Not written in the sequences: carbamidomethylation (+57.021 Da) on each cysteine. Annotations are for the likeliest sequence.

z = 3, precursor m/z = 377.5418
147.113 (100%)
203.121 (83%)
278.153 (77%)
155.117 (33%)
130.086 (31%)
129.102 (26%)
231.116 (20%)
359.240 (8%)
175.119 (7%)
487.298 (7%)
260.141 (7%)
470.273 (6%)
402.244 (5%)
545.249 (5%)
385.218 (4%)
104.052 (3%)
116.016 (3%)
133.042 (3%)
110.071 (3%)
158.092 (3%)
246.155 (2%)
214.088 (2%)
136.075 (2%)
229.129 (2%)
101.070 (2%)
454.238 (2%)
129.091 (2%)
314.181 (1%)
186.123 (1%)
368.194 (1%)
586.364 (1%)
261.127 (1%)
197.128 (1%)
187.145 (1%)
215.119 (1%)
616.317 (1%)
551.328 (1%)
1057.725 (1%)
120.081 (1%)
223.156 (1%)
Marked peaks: no assignments
Leading candidate: none found
Measured neutral mass: 1129.604 Da

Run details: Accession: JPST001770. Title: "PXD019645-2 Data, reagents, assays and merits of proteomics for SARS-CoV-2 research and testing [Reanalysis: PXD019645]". Enzyme: trypsin. MS instrument: Orbitrap Fusion Lumos.